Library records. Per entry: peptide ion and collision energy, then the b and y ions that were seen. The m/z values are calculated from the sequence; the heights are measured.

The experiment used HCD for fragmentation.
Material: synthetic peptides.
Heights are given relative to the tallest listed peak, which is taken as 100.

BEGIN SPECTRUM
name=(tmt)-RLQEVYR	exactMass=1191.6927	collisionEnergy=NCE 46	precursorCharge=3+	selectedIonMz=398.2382
"m/z","INTENSITY","Ion"
"175.119","100","y1"
"193.639","11","b1^2+"
"250.181","2","b2^2+"
"314.211","10","b3^2+"
"338.182","24","y2"
"378.732","11","b4^2+"
"386.271","3","b1"
"437.251","15","y3"
"499.355","12","b2"
"566.293","6","y4"
"627.414","1","b3"
"694.352","3","y5"
"756.457","3","b4"
"807.436","2","y6"
END SPECTRUM

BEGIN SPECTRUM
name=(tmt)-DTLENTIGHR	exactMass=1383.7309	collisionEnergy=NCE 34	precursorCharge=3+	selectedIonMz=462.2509
"m/z","INTENSITY","Ion"
"156.593","2","y2^2+"
"175.119","25","y1"
"185.103","4","y3^2+"
"241.645","4","y4^2+"
"292.169","3","y5^2+"
"312.178","7","y2"
"345.197","19","b1"
"349.191","2","y6^2+"
"369.199","100","y3"
"446.245","56","b2"
"482.283","44","y4"
"559.329","58","b3"
"583.331","19","y5"
"688.371","43","b4"
"697.374","19","y6"
"802.414","22","b5"
"826.417","4","y7"
"903.462","8","b6"
END SPECTRUM

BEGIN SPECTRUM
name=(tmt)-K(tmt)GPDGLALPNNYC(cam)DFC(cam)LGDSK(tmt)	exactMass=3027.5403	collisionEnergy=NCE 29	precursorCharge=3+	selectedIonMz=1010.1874
"m/z","INTENSITY","Ion"
"294.218","1","b1^2+"
"376.276","11","y1"
"428.768","59","b4^2+"
"457.279","6","b5^2+"
"463.308","50","y2"
"513.821","27","b6^2+"
"549.340","96","b7^2+"
"578.335","11","y3"
"587.428","12","b1"
"605.882","100","b8^2+"
"635.356","53","y4"
"644.450","4","b2"
"654.408","4","b9^2+"
"665.802","1","y9^2+"
"711.429","12","b10^2+"
"748.440","28","y5"
"768.451","20","b11^2+"
"849.983","13","b12^2+"
"856.529","27","b4"
"908.471","33","y6"
"909.903","26","y13^2+"
"913.551","4","b5"
"929.998","4","b13^2+"
"966.445","5","y14^2+"
"987.511","21","b14^2+"
"1026.635","16","b6"
"1055.539","29","y7"
"1061.046","5","b15^2+"
"1097.672","42","b7"
"1141.061","7","b16^2+"
"1170.566","22","y8"
"1197.603","4","b17^2+"
"1210.756","71","b8"
"1226.114","1","b18^2+"
"1283.627","4","b19^2+"
"1330.597","31","y9"
"1421.852","4","b10"
"1493.660","11","y10"
"1535.895","3","b11"
"1607.703","6","y11"
"1721.746","3","y12"
"1818.799","22","y13"
"1931.883","1","y14"
END SPECTRUM

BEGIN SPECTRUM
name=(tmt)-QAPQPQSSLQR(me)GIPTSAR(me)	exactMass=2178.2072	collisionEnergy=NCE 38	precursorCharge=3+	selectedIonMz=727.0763
"m/z","INTENSITY","Ion"
"189.135","65","y1"
"260.172","4","y2"
"273.156","3","y5^2+"
"347.204","3","y3"
"358.229","82","b1"
"429.266","85","b2"
"526.319","4","b3"
"545.304","36","y5"
"607.354","4","y11^2+"
"650.870","5","y12^2+"
"654.377","86","b4"
"658.388","9","y6"
"714.900","4","y13^2+"
"715.410","45","y7"
"732.910","5","b11^2+"
"761.420","8","b12^2+"
"763.426","33","y14^2+"
"817.962","24","b13^2+"
"827.455","6","y15^2+"
"875.982","100","y16^2+"
"879.489","5","b6"
"911.500","67","y17^2+"
"960.529","11","b16^2+"
"966.521","9","b7"
"996.047","16","b17^2+"
"1053.553","8","b8"
"1166.637","4","b9"
"1294.695","4","b10"
END SPECTRUM

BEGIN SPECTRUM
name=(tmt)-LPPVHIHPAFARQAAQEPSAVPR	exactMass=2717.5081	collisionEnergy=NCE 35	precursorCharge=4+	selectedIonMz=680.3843
"m/z","INTENSITY","Ion"
"175.119","5","y1"
"272.172","4","y2"
"313.685","2","y6^2+"
"343.254","13","b1"
"387.247","37","b5^2+"
"440.307","2","b2"
"443.789","7","b6^2+"
"512.319","7","b7^2+"
"529.309","1","y5"
"565.969","1","y16^3+"
"596.364","1","b9^2+"
"611.655","5","y17^3+"
"626.362","17","y6"
"636.428","30","b4"
"649.350","2","y18^3+"
"655.378","2","b16^3+"
"690.871","1","y13^2+"
"695.036","2","y19^3+"
"698.392","3","b17^3+"
"755.405","2","y7"
"760.410","3","y21^3+"
"764.405","4","y14^2+"
"773.487","16","b5"
"783.432","3","b20^3+"
"792.761","9","y22^3+"
"799.924","6","y15^2+"
"816.455","2","b21^3+"
"848.450","100","y16^2+"
"883.463","2","y8"
"886.571","11","b6"
"916.979","29","y17^2+"
"954.500","2","y9"
"973.521","8","y18^2+"
"1025.537","2","y10"
"1042.051","3","y19^2+"
"1091.585","1","y20^2+"
"1153.596","3","y11"
END SPECTRUM

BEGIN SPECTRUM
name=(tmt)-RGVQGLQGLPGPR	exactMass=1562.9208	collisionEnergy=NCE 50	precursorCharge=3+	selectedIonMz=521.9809
"m/z","INTENSITY","Ion"
"175.119","43","y1"
"193.639","17","b1^2+"
"213.627","9","y4^2+"
"222.150","14","b2^2+"
"271.684","3","b3^2+"
"272.172","16","y2"
"329.193","29","y3"
"335.714","26","b4^2+"
"364.224","45","b5^2+"
"386.271","13","b1"
"420.766","20","b6^2+"
"426.246","100","y4"
"443.293","8","b2"
"484.796","33","b7^2+"
"513.306","18","b8^2+"
"539.330","6","y5"
"542.361","26","b3"
"596.352","32","y6"
"670.420","12","b4"
"724.410","15","y7"
"727.441","32","b5"
"837.494","3","y8"
"840.525","15","b6"
"894.516","8","y9"
"968.584","6","b7"
"1022.574","3","y10"
"1025.605","9","b8"
"1121.643","1","y11"
"1178.664","2","y12"
END SPECTRUM

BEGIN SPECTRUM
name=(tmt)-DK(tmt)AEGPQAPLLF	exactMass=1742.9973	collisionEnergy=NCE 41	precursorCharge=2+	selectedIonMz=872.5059
"m/z","INTENSITY","Ion"
"166.086","3","y1"
"279.170","8","y2"
"345.197","8","b1"
"489.307","3","y4"
"528.808","16","b6^2+"
"592.837","100","b7^2+"
"628.356","43","b8^2+"
"676.882","5","b9^2+"
"702.455","7","b2"
"733.424","2","b10^2+"
"773.492","6","b3"
"902.535","10","b4"
"959.556","8","b5"
"1056.609","1","b6"
"1184.668","8","b7"
"1255.705","3","b8"
END SPECTRUM

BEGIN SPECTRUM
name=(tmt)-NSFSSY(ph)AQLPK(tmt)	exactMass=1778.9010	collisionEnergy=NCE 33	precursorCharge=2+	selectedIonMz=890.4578
"m/z","INTENSITY","Ion"
"344.213","13","b1"
"376.276","9","y1"
"431.245","11","b2"
"473.328","100","y2"
"578.314","14","b3"
"586.413","13","y3"
"665.346","8","b4"
"714.471","4","y4"
"752.378","5","b5"
"785.508","5","y5"
"995.407","3","b6"
"1028.538","2","y6"
"1066.444","6","b7"
"1115.570","4","y7"
"1194.503","13","b8"
"1202.602","5","y8"
"1307.587","18","b9"
"1349.670","2","y9"
"1436.702","2","y10"
END SPECTRUM

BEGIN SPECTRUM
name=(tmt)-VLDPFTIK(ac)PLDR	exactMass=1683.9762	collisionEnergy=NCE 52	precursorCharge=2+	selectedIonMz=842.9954
"m/z","INTENSITY","Ion"
"175.119","100","y1"
"290.146","8","y2"
"329.239","94","b1"
"403.230","2","y3"
"442.323","26","b2"
"500.283","19","y4"
"557.350","86","b3"
"654.402","8","b4"
"670.388","5","y5"
"783.472","2","y6"
"801.471","4","b5"
"884.520","3","y7"
"902.518","2","b6"
"1128.641","6","y9"
END SPECTRUM

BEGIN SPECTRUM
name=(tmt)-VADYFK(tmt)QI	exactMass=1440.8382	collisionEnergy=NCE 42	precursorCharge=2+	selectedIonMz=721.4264
"m/z","INTENSITY","Ion"
"329.239","44","b1"
"400.276","16","b2"
"515.303","100","b3"
"591.850","7","b6^2+"
"617.418","21","y3"
"678.366","27","b4"
"764.487","11","y4"
"825.434","14","b5"
"927.550","14","y5"
"1042.577","6","y6"
"1113.614","8","y7"
END SPECTRUM

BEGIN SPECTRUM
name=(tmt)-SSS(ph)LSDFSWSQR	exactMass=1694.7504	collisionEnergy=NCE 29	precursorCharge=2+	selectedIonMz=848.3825
"m/z","INTENSITY","Ion"
"175.119","34","y1"
"303.178","7","y2"
"317.202","27","b1"
"390.210","11","y3"
"404.234","19","b2"
"576.289","13","y4"
"663.321","12","y5"
"810.389","100","y6"
"886.376","18","b6"
"925.416","7","y7"
"1012.448","13","y8"
"1125.532","25","y9"
END SPECTRUM

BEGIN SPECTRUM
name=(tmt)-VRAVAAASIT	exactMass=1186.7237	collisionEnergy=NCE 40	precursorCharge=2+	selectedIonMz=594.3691
"m/z","INTENSITY","Ion"
"120.066","16","y1"
"233.150","10","y2"
"329.239","4","b1"
"363.745","16","b5^2+"
"399.263","54","b6^2+"
"434.782","75","b7^2+"
"478.298","100","b8^2+"
"485.340","5","b2"
"534.840","5","b9^2+"
"556.377","2","b3"
"655.445","3","b4"
"726.482","10","b5"
"797.519","24","b6"
"868.557","24","b7"
"955.589","50","b8"
END SPECTRUM

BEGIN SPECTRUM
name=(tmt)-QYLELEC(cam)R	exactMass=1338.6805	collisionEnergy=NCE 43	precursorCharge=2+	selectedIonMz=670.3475
"m/z","INTENSITY","Ion"
"175.119","58","y1"
"335.150","100","y2"
"358.229","94","b1"
"464.192","7","y3"
"521.292","71","b2"
"577.276","25","y4"
"634.376","40","b3"
"706.319","7","y5"
"763.419","60","b4"
"819.403","8","y6"
"876.503","8","b5"
"982.466","10","y7"
"1005.545","3","b6"
END SPECTRUM